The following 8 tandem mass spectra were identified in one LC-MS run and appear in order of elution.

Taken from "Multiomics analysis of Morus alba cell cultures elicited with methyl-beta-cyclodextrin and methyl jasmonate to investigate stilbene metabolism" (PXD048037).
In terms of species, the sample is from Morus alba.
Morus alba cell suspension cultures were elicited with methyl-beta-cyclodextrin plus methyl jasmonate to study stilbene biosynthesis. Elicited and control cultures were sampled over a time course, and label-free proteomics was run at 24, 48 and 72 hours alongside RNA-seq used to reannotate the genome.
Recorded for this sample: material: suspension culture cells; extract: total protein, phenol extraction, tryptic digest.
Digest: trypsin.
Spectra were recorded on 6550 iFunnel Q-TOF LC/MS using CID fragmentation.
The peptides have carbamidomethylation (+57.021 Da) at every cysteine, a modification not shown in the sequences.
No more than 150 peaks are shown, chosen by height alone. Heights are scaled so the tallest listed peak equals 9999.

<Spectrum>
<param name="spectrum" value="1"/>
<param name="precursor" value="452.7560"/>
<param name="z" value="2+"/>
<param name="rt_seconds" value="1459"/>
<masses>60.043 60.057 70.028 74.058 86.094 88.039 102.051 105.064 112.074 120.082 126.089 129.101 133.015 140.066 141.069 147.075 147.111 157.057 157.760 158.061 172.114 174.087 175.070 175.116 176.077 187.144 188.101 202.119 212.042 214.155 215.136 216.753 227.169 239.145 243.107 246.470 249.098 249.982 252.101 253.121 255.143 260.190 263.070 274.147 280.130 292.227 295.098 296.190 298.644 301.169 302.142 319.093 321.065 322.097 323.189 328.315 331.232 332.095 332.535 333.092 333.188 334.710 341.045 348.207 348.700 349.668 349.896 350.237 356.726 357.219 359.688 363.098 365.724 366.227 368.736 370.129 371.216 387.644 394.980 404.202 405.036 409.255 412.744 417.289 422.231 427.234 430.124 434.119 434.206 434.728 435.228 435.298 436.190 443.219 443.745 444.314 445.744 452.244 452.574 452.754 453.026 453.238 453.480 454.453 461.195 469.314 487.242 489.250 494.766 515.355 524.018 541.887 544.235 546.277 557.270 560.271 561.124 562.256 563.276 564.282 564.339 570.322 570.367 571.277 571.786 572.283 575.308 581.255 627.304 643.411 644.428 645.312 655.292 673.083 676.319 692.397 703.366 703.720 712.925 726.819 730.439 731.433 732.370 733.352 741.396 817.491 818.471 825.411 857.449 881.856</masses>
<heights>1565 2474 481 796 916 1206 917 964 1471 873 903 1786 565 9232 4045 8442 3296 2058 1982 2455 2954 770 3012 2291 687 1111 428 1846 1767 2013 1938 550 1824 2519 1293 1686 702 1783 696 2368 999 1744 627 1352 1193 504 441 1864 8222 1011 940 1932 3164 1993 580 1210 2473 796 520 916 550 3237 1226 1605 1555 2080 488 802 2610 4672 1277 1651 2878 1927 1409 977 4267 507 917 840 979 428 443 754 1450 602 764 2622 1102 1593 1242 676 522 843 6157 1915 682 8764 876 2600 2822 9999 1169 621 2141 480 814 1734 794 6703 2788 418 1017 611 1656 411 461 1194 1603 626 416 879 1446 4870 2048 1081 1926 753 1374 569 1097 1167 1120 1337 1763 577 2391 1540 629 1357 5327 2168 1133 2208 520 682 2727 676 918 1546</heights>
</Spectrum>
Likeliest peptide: SSSQAIALK (prob. 99%)
PTMs: none
Precursor mass error: -5.6 ppm
Intensity explained: 22%
Interpreted peaks:
| m/z | ion |
|---|---|
| 60.043 | a1 |
| 86.094 | immonium L/I |
| 129.101 | y1-H2O |
| 147.075 | a2 |
| 147.111 | y1 |
| 157.057 | b2-H2O |
| 175.070 | b2 |
| 260.190 | y2 |
| 331.232 | y3 |
| 365.724 | y7++ |
| 366.227 | y7++ isotope |
| 443.745 | p-H2O++ |
| 444.314 | y4 |
| 452.754 | p++ |
| 461.195 | b5 |
| 515.355 | y5 |
| 627.304 | b7-H2O |
| 643.411 | y6 |
| 645.312 | b7 |
| 730.439 | y7 |

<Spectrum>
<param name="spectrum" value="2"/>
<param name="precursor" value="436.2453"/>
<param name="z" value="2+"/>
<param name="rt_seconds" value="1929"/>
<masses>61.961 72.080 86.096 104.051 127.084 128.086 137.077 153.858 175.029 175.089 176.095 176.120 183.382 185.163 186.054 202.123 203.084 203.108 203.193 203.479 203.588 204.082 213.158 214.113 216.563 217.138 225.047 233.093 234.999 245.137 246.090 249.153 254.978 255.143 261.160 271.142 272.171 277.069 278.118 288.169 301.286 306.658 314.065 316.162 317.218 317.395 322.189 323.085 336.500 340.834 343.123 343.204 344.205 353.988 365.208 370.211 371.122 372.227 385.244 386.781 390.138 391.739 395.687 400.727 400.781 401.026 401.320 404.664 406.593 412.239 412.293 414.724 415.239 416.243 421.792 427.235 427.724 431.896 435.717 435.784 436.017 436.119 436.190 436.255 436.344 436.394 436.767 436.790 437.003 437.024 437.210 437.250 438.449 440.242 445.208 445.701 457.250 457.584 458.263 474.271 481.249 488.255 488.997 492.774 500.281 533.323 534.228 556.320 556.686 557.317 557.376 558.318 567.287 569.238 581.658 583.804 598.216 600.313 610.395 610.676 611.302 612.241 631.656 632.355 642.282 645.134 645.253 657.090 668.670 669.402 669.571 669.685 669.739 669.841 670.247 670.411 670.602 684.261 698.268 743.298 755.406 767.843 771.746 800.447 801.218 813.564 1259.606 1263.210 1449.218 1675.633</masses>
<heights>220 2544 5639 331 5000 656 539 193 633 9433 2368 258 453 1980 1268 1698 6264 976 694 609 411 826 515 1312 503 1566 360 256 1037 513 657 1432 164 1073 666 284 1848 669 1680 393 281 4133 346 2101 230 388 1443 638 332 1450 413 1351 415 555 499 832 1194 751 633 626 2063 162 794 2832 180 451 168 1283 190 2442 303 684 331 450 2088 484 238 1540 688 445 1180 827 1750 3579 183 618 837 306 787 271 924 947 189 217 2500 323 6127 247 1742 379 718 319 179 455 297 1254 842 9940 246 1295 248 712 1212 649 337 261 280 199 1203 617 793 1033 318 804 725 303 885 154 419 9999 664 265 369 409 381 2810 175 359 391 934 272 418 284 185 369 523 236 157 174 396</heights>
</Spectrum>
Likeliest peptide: AMIVNAPR (prob. 99%)
PTMs: none
Precursor mass error: +1.7 ppm
Intensity explained: 39%
Interpreted peaks:
| m/z | ion |
|---|---|
| 72.080 | immonium V |
| 86.096 | immonium L/I |
| 104.051 | immonium M |
| 175.089 | a2 |
| 176.095 | a2 isotope |
| 185.163 | int(IV-CO) |
| 203.084 | b2 |
| 213.158 | int(IV) |
| 255.143 | y2-NH3 |
| 272.171 | y2 |
| 288.169 | a3 |
| 343.204 | y3 |
| 344.205 | y3 isotope |
| 400.727 | y7++ |
| 415.239 | b4 |
| 427.235 | p-H2O++ |
| 427.724 | p-NH3++ |
| 457.250 | y4 |
| 556.320 | y5 |
| 600.313 | b6 |
| 669.402 | y6 |
| 800.447 | y7 |

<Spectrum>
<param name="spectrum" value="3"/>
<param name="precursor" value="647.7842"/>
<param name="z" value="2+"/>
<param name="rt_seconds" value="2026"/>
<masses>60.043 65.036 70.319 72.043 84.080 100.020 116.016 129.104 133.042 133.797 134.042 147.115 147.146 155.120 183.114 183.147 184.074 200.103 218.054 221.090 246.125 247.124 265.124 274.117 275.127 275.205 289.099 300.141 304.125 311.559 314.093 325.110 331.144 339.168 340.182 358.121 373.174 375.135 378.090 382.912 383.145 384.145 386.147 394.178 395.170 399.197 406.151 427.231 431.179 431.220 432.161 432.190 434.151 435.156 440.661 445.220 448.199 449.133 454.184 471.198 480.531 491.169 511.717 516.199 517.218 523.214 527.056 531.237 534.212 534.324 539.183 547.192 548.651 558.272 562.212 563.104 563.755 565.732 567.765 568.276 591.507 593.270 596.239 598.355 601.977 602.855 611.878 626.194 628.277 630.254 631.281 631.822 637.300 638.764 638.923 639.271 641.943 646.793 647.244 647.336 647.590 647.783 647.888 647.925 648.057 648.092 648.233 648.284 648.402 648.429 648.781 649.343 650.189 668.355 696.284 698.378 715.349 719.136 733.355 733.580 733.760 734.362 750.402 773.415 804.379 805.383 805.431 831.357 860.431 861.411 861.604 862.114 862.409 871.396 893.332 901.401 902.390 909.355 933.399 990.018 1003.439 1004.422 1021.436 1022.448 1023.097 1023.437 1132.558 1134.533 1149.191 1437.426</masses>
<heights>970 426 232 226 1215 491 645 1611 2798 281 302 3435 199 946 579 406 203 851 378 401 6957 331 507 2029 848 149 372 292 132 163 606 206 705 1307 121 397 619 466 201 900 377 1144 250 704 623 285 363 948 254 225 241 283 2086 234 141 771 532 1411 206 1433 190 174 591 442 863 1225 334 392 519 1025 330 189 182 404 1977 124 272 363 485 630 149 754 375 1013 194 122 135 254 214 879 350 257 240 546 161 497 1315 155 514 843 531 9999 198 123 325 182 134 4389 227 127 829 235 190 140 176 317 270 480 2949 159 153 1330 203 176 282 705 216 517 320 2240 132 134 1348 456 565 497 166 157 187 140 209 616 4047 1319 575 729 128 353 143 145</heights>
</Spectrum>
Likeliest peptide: CLCGAPLESCK (prob. 99%)
PTMs: only the fixed ones
Precursor mass error: +1.8 ppm
Intensity explained: 50%
Interpreted peaks:
| m/z | ion |
|---|---|
| 60.043 | immonium S |
| 84.080 | immonium K-NH3 |
| 133.042 | a1 |
| 147.115 | y1 |
| 246.125 | a2 |
| 274.117 | b2 |
| 331.144 | int(LCG) |
| 386.147 | int(CGAP) |
| 394.178 | y3 |
| 406.151 | a3 |
| 434.151 | b3 |
| 435.156 | b3 isotope |
| 491.169 | b4 |
| 523.214 | y4 |
| 534.212 | a5 |
| 562.212 | b5 |
| 567.765 | y10++ |
| 638.764 | p-H2O++ |
| 639.271 | p-H2O++ isotope |
| 647.783 | p++ |
| 715.349 | y6-H2O |
| 733.355 | y6 |
| 734.362 | y6 isotope |
| 804.379 | y7 |
| 861.411 | y8 |
| 862.409 | y8 isotope |
| 901.401 | b8 |
| 1003.439 | y9-H2O |
| 1004.422 | y9-NH3 |
| 1021.436 | y9 |
| 1022.448 | y9 isotope |
| 1134.533 | y10 |

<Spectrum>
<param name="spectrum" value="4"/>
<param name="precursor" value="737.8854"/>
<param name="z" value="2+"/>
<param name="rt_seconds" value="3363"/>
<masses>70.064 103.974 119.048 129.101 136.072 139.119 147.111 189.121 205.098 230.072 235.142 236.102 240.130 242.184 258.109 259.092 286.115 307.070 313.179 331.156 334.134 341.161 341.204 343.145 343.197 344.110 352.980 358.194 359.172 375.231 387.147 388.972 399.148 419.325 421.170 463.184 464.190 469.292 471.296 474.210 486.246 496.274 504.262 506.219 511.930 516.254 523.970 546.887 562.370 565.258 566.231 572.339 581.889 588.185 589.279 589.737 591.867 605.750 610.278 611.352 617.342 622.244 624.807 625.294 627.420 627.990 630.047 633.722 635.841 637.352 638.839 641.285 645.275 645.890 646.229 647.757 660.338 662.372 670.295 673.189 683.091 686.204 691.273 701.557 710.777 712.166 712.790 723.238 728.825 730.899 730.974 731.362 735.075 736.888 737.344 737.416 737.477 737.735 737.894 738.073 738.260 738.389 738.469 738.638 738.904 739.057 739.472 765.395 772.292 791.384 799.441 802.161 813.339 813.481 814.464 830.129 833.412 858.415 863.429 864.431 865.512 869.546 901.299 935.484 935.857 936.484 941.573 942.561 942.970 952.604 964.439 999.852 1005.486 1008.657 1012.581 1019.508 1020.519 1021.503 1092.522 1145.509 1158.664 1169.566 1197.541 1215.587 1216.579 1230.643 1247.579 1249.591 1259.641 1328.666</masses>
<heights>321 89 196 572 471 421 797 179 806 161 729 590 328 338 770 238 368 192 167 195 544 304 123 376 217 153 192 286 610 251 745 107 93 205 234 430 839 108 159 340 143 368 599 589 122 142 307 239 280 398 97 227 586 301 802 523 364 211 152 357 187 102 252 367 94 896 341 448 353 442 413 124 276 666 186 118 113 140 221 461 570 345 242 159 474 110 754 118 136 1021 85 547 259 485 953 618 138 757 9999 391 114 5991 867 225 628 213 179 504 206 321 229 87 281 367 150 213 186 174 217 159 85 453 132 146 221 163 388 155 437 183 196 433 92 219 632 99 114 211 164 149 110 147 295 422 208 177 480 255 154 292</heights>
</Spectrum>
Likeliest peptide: GFEEAKPVIEDLK (prob. 90%)
PTMs: none
Precursor mass error: -10.3 ppm
Intensity explained: 28%
Interpreted peaks:
| m/z | ion |
|---|---|
| 70.064 | immonium P |
| 129.101 | y1-H2O |
| 147.111 | y1 |
| 205.098 | b2 |
| 242.184 | y2-H2O |
| 334.134 | b3 |
| 358.194 | y3-NH3 |
| 463.184 | b4 |
| 471.296 | y8++ |
| 486.246 | y4-H2O |
| 504.262 | y4 |
| 617.342 | y5 |
| 635.841 | y11++ |
| 645.275 | b6-NH3 |
| 737.894 | p++ |
| 813.481 | y7 |
| 858.415 | b8 |
| 941.573 | y8 |
| 1012.581 | y9 |
| 1215.587 | b11 |
| 1328.666 | b12 |

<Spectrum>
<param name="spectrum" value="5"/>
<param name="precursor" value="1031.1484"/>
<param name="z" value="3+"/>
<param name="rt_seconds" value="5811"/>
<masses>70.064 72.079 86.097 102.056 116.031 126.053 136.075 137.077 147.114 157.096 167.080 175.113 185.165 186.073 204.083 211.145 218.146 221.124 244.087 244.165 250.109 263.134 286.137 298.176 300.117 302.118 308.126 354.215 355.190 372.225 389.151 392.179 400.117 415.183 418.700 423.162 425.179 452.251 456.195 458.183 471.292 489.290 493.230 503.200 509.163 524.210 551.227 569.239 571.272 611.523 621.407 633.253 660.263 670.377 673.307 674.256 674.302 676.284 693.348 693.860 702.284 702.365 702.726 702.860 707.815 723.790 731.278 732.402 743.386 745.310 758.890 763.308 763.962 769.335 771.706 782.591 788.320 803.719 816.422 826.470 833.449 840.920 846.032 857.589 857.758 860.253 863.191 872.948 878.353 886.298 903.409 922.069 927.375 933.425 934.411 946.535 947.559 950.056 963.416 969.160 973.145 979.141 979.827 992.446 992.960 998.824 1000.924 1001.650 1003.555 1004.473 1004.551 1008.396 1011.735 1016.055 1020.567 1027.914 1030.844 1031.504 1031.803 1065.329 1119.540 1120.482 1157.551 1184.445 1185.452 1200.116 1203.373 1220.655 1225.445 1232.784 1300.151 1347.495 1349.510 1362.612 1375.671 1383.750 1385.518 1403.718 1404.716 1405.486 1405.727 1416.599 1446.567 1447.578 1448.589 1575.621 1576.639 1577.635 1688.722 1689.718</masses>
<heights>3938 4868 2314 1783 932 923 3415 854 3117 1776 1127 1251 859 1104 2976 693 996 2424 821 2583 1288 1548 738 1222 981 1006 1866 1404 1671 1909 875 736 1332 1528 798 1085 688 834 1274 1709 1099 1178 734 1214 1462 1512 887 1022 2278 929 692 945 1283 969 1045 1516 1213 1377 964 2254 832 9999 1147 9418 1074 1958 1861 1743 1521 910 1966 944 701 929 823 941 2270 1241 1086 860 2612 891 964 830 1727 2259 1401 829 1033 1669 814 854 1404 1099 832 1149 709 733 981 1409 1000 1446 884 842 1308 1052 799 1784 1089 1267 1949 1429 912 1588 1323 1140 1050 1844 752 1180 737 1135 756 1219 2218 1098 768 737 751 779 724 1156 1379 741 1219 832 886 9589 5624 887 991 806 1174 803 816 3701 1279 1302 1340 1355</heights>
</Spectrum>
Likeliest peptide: SGYFNPEMEEYVEIPSDTGITFNVQPK (prob. 99%)
PTMs: none
Precursor mass error: +2.1 ppm
Intensity explained: 40%
Interpreted peaks:
| m/z | ion |
|---|---|
| 70.064 | immonium P |
| 72.079 | immonium V |
| 86.097 | immonium L/I |
| 102.056 | immonium E |
| 136.075 | immonium Y |
| 137.077 | immonium Y isotope |
| 147.114 | y1 |
| 244.165 | y2 |
| 298.176 | int(IPS) |
| 300.117 | int(PSD) |
| 308.126 | b3 |
| 354.215 | y3-H2O |
| 355.190 | y3-NH3 |
| 372.225 | y3 |
| 392.179 | int(EYV) |
| 425.179 | int(YFN) |
| 471.292 | y4 |
| 551.227 | b5-H2O |
| 569.239 | b5 |
| 571.272 | int(PSDTGI) |
| 693.348 | y13-H2O++ |
| 693.860 | y13-NH3++ |
| 702.365 | y13++ |
| 732.402 | y6 |
| 758.890 | y14++ |
| 816.422 | y7-NH3 |
| 833.449 | y7 |
| 872.948 | y16++ |
| 946.535 | y8 |
| 1003.555 | y9 |
| 1184.445 | b10 |
| 1347.495 | b11 |
| 1403.718 | y13 |
| 1404.716 | y13 isotope |
| 1405.727 | y13 2nd isotope |
| 1446.567 | b12 |
| 1447.578 | b12 isotope |
| 1448.589 | b12 2nd isotope |
| 1575.621 | b13 |
| 1688.722 | b14 |
| 1689.718 | b14 isotope |

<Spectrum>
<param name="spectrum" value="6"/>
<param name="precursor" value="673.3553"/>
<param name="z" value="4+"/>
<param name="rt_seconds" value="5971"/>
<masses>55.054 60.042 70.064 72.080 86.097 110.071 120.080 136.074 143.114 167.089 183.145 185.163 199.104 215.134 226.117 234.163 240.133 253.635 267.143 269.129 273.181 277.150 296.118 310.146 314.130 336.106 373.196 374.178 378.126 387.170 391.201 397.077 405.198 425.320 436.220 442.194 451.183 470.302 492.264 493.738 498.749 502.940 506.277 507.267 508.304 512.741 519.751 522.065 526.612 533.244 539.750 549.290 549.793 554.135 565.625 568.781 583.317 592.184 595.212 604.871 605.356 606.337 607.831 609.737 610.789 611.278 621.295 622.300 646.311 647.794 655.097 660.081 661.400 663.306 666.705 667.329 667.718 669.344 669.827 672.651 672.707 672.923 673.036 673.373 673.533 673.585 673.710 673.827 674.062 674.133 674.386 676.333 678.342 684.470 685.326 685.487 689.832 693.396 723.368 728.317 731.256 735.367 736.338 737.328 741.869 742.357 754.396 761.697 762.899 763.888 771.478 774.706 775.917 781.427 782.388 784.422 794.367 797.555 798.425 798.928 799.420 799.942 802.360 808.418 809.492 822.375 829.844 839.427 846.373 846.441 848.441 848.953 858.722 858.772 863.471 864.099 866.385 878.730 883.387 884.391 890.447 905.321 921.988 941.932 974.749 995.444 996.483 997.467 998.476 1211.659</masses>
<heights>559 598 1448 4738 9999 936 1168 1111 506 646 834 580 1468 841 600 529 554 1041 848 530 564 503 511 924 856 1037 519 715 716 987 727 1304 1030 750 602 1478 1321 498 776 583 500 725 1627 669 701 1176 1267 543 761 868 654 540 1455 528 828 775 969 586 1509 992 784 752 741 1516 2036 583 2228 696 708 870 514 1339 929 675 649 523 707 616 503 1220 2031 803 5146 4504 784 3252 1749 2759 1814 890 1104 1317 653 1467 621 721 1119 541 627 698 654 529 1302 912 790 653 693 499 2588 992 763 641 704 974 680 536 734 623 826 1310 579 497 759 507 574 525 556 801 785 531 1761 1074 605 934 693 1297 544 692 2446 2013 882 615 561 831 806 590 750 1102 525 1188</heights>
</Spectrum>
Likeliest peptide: ERKDEDLLVLPTDAVLFDDPSFR (prob. 90%)
PTMs: none
Precursor mass error: +11.9 ppm
Intensity explained: 28%
Interpreted peaks:
| m/z | ion |
|---|---|
| 70.064 | immonium P |
| 72.080 | immonium V |
| 86.097 | immonium L/I |
| 120.080 | immonium F |
| 253.635 | y4++ |
| 269.129 | b2-NH3 |
| 387.170 | b6++ |
| 391.201 | y3-H2O |
| 442.194 | y7++ |
| 498.749 | y8++ |
| 506.277 | y4 |
| 549.793 | b9++ |
| 606.337 | b10++ |
| 621.295 | y5 |
| 622.300 | y5 isotope |
| 736.338 | y6 |
| 754.396 | b13-NH3++ |
| 762.899 | b13++ |
| 798.425 | b14++ |
| 798.928 | b14++ isotope |
| 839.427 | b22+++ |
| 846.441 | y15++ |
| 866.385 | y7-NH3 |
| 883.387 | y7 |
| 884.391 | y7 isotope |
| 996.483 | y8 |
| 1211.659 | b10 |

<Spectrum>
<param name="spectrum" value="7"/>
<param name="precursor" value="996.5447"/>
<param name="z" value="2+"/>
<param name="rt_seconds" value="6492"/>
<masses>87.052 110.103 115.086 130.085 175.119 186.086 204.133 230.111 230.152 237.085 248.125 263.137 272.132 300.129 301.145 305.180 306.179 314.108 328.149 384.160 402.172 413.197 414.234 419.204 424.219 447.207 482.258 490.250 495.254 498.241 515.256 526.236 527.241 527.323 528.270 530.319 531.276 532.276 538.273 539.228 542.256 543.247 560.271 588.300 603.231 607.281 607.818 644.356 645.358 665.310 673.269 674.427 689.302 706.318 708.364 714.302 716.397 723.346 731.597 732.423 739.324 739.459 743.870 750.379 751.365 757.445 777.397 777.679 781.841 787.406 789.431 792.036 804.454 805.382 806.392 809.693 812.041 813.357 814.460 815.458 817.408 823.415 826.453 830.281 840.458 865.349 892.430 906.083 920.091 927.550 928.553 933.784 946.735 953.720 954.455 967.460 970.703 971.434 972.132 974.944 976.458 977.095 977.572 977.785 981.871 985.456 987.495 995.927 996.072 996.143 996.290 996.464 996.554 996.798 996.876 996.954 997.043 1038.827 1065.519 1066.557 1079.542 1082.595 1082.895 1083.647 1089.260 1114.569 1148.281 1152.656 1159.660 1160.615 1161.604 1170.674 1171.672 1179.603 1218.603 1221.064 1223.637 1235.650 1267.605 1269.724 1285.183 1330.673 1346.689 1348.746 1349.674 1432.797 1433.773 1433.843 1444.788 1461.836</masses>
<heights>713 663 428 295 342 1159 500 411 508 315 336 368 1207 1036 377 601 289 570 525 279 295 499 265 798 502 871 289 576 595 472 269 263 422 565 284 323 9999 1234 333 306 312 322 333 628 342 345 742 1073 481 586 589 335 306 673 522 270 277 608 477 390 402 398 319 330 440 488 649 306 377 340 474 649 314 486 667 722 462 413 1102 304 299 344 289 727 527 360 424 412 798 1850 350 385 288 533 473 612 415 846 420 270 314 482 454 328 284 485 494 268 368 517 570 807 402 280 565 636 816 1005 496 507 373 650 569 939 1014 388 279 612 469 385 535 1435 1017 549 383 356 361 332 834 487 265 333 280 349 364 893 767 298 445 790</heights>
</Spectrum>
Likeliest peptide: ANNFLYVSGVLGLIPETGK (prob. 99%)
PTMs: none
Precursor mass error: +1.0 ppm
Intensity explained: 42%
Interpreted peaks:
| m/z | ion |
|---|---|
| 130.085 | y1-NH3 |
| 186.086 | b2 |
| 204.133 | y2 |
| 263.137 | int(YV) |
| 272.132 | a3 |
| 300.129 | b3 |
| 305.180 | y3 |
| 328.149 | int(PET) |
| 419.204 | a4 |
| 424.219 | int(FLY) |
| 447.207 | b4 |
| 531.276 | y5 |
| 532.276 | y5 isotope |
| 543.247 | b5-NH3 |
| 560.271 | b5 |
| 644.356 | y6 |
| 645.358 | y6 isotope |
| 706.318 | b6-NH3 |
| 723.346 | b6 |
| 757.445 | y7 |
| 805.382 | b7-NH3 |
| 814.460 | y8 |
| 815.458 | y8 isotope |
| 892.430 | b8-NH3 |
| 927.550 | y9 |
| 928.553 | y9 isotope |
| 1065.519 | b10 |
| 1083.647 | y11 |
| 1152.656 | y12-H2O |
| 1160.615 | b11-H2O |
| 1161.604 | b11-NH3 |
| 1170.674 | y12 |
| 1171.672 | y12 isotope |
| 1218.603 | b12-NH3 |
| 1235.650 | b12 |
| 1269.724 | y13 |
| 1348.746 | b13 |
| 1432.797 | y14 |
| 1444.788 | b14-NH3 |
| 1461.836 | b14 |

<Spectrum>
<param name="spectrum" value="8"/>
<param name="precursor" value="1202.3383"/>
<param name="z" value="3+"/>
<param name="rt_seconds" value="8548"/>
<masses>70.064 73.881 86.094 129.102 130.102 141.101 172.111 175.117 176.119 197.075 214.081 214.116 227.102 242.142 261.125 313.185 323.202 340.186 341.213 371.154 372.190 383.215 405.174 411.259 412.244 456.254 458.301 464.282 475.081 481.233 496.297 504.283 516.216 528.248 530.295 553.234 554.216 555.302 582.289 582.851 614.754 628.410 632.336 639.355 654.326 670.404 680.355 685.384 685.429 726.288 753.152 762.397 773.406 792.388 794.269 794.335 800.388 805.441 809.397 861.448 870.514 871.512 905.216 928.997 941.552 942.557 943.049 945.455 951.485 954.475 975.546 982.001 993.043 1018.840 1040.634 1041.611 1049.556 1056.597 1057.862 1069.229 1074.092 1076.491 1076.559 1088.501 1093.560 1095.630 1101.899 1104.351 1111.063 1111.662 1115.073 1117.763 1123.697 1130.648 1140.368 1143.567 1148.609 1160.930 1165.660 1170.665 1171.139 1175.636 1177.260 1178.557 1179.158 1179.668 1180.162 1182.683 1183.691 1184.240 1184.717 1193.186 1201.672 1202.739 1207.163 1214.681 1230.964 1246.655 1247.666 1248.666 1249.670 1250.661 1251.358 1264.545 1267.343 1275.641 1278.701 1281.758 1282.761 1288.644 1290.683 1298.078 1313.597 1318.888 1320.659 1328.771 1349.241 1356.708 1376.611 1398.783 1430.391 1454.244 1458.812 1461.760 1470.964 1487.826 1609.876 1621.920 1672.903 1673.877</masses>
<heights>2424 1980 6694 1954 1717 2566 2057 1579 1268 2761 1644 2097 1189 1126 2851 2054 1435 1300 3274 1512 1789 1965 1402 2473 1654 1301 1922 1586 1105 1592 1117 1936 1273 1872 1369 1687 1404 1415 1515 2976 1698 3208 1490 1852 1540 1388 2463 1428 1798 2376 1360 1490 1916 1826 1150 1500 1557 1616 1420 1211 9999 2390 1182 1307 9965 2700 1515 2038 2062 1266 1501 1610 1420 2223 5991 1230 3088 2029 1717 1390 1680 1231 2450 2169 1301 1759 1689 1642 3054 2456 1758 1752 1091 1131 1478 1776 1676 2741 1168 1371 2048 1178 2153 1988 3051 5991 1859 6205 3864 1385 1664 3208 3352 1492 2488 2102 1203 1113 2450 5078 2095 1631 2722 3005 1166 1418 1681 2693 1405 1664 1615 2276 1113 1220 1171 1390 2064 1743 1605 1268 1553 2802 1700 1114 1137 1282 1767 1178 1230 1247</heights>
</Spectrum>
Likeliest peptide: GILGFEYGIVQAPLGPDISGPELVAAVANAGGLGLLR (prob. 90%)
PTMs: none
Precursor mass error: +7.4 ppm
Intensity explained: 35%
Interpreted peaks:
| m/z | ion |
|---|---|
| 70.064 | immonium P |
| 86.094 | immonium L/I |
| 175.117 | y1 |
| 313.185 | int(AAVA) |
| 323.202 | b4-H2O |
| 340.186 | int(PEL) |
| 341.213 | b4 |
| 371.154 | int(SGPE) |
| 458.301 | y4 |
| 628.410 | y6 |
| 685.429 | y7 |
| 762.397 | b7-H2O |
| 870.514 | y9 |
| 871.512 | y9 isotope |
| 941.552 | y10 |
| 942.557 | y10 isotope |
| 1040.634 | y11 |
| 1049.556 | b10 |
| 1074.092 | y23++ |
| 1111.662 | y12 |
| 1130.648 | y24++ |
| 1165.660 | y13-NH3 |
| 1170.665 | y25-NH3++ |
| 1179.158 | y25++ |
| 1179.668 | y25++ isotope |
| 1180.162 | y25++ 2nd isotope |
| 1182.683 | y13 |
| 1183.691 | y13 isotope |
| 1214.681 | y26++ |
| 1248.666 | b12 |
| 1249.670 | b12 isotope |
| 1278.701 | y27++ |
| 1281.758 | y14 |
| 1282.761 | y14 isotope |
| 1458.812 | b14 |